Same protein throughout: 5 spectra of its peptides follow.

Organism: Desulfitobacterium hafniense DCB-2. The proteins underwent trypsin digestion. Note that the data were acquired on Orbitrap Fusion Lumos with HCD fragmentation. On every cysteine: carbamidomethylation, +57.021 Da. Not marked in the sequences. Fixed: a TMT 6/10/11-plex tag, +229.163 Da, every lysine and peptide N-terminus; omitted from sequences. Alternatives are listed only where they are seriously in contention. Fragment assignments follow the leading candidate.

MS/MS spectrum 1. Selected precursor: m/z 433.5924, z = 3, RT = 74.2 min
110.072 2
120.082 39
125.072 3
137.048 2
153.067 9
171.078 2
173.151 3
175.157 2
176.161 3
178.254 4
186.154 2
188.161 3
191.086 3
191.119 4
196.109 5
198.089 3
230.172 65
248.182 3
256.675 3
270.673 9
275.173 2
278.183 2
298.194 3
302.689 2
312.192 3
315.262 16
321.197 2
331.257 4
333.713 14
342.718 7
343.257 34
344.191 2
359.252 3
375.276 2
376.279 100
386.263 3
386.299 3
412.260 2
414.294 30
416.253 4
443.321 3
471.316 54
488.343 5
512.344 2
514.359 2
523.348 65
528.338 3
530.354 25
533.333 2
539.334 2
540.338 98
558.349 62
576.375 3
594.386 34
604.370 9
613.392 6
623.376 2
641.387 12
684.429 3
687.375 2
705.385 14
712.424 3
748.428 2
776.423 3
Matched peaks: 120.082 is immonium F, 230.172 is tag ion, 315.262 is a1, 343.257 is b1, 359.252 is y1-NH3, 376.279 is y1, 386.299 is a2, 412.260 is precursor-CH4SO^3, 414.294 is b2, 443.321 is a3, 471.316 is b3, 523.348 is y2, 530.354 is a4, 540.338 is b4-H2O, 558.349 is b4, 576.375 is y3-H2O, 594.386 is y3, 641.387 is b5-CH4SO, 687.375 is b5-H2O, 705.385 is b5, 712.424 is b6-CH4SO, 748.428 is a6, 776.423 is b6
Candidate: IAGSM[Oxidation]AFK
Match confidence: near certain, 99%

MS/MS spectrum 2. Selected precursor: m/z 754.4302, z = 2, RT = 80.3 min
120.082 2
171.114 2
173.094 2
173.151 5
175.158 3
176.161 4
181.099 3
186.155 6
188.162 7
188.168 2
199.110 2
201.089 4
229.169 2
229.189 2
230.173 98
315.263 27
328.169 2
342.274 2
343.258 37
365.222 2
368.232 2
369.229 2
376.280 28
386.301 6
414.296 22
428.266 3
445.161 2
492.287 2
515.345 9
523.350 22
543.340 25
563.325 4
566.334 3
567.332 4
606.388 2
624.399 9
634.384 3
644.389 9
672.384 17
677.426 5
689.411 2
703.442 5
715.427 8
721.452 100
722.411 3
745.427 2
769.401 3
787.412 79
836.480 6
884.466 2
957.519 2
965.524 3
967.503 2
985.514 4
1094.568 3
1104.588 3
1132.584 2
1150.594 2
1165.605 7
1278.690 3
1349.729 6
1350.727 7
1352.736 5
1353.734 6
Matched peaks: 120.082 is immonium F, 171.114 is int(PT-CO), 173.094 is int(AE-CO), 181.099 is int(PT-H2O), 199.110 is int(PT), 201.089 is int(AE), 230.173 is tag ion, 315.263 is a1, 343.258 is b1, 376.280 is y1, 386.301 is a2, 414.296 is b2, 445.161 is int(AEED), 515.345 is a3, 523.350 is y2, 543.340 is b3, 606.388 is y3-H2O, 624.399 is y3, 644.389 is a4, 672.384 is b4, 703.442 is y4-H2O, 721.452 is y4, 745.427 is precursor-H2O^2, 769.401 is b5-H2O, 787.412 is b5, 836.480 is y5, 884.466 is b6, 957.519 is a7, 965.524 is y6, 967.503 is b7-H2O, 985.514 is b7, 1094.568 is y7, 1104.588 is a8, 1132.584 is b8, 1165.605 is y8
Candidate: LAEEDPTFK
Match confidence: near certain, 99%

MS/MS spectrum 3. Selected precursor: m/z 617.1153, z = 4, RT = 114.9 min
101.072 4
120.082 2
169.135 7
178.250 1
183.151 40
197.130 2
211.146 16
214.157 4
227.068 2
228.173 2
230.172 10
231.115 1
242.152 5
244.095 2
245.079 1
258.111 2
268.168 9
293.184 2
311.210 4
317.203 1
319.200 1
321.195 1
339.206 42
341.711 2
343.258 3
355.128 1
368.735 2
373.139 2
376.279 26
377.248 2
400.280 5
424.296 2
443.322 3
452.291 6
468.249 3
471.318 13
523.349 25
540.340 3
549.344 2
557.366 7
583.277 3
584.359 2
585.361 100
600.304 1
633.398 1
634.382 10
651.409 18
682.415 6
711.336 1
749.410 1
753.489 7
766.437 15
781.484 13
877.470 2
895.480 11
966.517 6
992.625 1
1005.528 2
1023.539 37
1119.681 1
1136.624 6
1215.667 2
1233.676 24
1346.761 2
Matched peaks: 101.072 is immonium Q, 120.082 is immonium F, 169.135 is int(PV-CO), 183.151 is int(PI-CO), 197.130 is int(PV), 211.146 is int(PI), 214.157 is int(IQ-CO), 227.068 is int(ED-H2O), 230.172 is tag ion, 242.152 is int(IQ), 244.095 is int(DQ), 245.079 is int(ED), 258.111 is int(GAE), 268.168 is int(PIG), 339.206 is int(PIQ), 343.258 is b1, 355.128 is int(EDQ-H2O), 373.139 is int(EDQ), 376.279 is y1, 400.280 is b2, 443.322 is a3, 452.291 is int(PIQI), 468.249 is int(PIGAE), 471.318 is b3, 523.349 is y2, 549.344 is int(PIQIP), 557.366 is a4, 583.277 is int(PIGAED), 585.361 is b4, 633.398 is y3-H2O, 634.382 is y3-NH3, 651.409 is y3, 682.415 is b5, 749.410 is y4-NH3, 753.489 is a6, 766.437 is y4, 781.484 is b6, 877.470 is y5-H2O, 895.480 is y5, 966.517 is y6, 1005.528 is y7-H2O, 1023.539 is y7, 1119.681 is b9, 1136.624 is y8, 1215.667 is y9-H2O, 1233.676 is y9, 1346.761 is y10
Candidate: LGANPVPIQIPIGAEDQFK
Match confidence: near certain, 99%

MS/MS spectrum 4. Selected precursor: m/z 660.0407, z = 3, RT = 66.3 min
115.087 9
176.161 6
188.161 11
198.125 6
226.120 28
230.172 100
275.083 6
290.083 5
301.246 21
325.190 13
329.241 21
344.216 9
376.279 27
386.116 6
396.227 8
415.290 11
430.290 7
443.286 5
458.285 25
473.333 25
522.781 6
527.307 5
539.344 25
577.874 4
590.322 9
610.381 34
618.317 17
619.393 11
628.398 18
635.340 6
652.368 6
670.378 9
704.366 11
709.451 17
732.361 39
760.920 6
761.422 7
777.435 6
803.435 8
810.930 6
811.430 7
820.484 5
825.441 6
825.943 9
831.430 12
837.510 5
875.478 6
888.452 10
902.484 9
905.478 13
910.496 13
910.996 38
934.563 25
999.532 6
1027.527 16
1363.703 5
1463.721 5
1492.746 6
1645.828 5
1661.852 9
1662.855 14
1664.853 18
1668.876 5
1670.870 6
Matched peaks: 230.172 is tag ion, 301.246 is a1, 325.190 is int(PQV), 329.241 is b1, 376.279 is y1, 396.227 is int(PQVA), 430.290 is a2, 458.285 is b2, 522.781 is b7^2, 539.344 is y2, 590.322 is a3, 610.381 is y3, 618.317 is b3, 635.340 is b9^2, 704.366 is a4, 709.451 is y4, 732.361 is b4, 760.920 is y11^2, 761.422 is y11^2 M+1, 803.435 is a5, 820.484 is y5-NH3, 825.441 is y12^2, 825.943 is y12^2 M+1, 831.430 is b5, 837.510 is y5, 888.452 is b6, 934.563 is y6, 1027.527 is b7-NH3
Candidate: VECNVGRPQVAYK
Match confidence: near certain, 99%

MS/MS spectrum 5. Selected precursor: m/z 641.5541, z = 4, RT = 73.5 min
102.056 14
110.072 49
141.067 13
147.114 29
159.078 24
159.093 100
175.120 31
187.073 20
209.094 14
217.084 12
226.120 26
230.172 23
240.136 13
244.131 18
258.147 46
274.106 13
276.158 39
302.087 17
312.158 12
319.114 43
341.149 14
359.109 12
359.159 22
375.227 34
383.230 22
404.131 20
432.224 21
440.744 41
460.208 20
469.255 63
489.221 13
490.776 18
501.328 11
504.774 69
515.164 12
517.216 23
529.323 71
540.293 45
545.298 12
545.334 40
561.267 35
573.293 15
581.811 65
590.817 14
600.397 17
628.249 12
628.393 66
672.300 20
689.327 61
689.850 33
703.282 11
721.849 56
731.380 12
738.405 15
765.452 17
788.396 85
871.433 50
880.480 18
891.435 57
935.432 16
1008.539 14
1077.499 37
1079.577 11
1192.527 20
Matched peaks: 102.056 is immonium E, 110.072 is immonium H, 159.078 is int(GE-CO), 159.093 is immonium W, 175.120 is y1, 187.073 is int(GE), 226.120 is int(AAT-H2O), 230.172 is tag ion, 244.131 is int(AAT), 383.230 is b5^2, 432.224 is y3, 440.744 is b6^2, 469.255 is b7^2, 501.328 is a3, 504.774 is b8^2, 529.323 is b3, 540.293 is b9^2, 561.267 is y4, 581.811 is b10-H2O^2, 590.817 is b10^2, 600.397 is a4, 628.393 is b4, 672.300 is y5-NH3, 689.327 is y5, 721.849 is b12^2, 765.452 is b5, 788.396 is y6, 871.433 is y7-CH4SO, 880.480 is b6, 935.432 is y7, 1008.539 is b8, 1079.577 is b9
Candidate: IGEVHDGAATM[Oxidation]DWM[Oxidation]VQEQER
Match confidence: near certain, 99%

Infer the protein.
Elongation factor G (fusA, B8G1W3).

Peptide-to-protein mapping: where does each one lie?
IGEVHDGAATMDWMVQEQER (40-59), LGANPVPIQIPIGAEDQFK (155-173), LAEEDPTFK (429-437), VECNVGRPQVAYK (470-482), IAGSMAFK (582-589).

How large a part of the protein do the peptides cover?
Covered residues: 69/692 (10%).